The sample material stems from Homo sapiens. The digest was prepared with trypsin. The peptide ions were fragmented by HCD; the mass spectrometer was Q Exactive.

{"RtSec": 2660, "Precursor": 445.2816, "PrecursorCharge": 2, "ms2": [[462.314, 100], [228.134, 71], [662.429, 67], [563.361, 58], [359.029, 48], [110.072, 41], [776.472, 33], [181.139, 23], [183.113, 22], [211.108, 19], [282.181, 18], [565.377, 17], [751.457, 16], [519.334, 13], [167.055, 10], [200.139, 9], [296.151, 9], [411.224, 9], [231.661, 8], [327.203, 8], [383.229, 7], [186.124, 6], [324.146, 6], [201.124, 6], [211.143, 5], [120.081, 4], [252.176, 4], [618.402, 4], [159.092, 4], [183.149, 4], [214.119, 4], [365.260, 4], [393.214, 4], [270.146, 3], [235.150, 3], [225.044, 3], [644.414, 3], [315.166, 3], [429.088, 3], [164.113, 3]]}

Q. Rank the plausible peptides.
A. LNVTPLAR(+6.02)
Match confidence: confident

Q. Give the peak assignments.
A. 181.139 = y1; 252.176 = y2; 365.260 = y3; 462.314 = y4; 231.661 = y4++; 563.361 = y5; 282.181 = y5++; 662.429 = y6; 776.472 = y7; 228.134 = b2; 327.203 = b3; 164.113 = y1-NH3; 235.150 = y2-NH3; 644.414 = y6-H2O; 211.108 = b2-NH3; 411.224 = b4-NH3; 200.139 = a2; 183.113 = int. VT-H2O; 183.149 = int. PL-CO; 186.124 = int. NV-CO; 201.124 = int. VT; 211.143 = int. PL; 214.119 = int. NV; 315.166 = int. NVT; 383.229 = int. TPLA

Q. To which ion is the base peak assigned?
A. The peak at m/z 462.314 is the ion y4, which here means the last 4 residues (PLAR), charge 1+.

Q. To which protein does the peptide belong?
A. Acetyl-CoA acetyltransferase, mitochondrial (ACAT1, P24752), residues 304 to 311.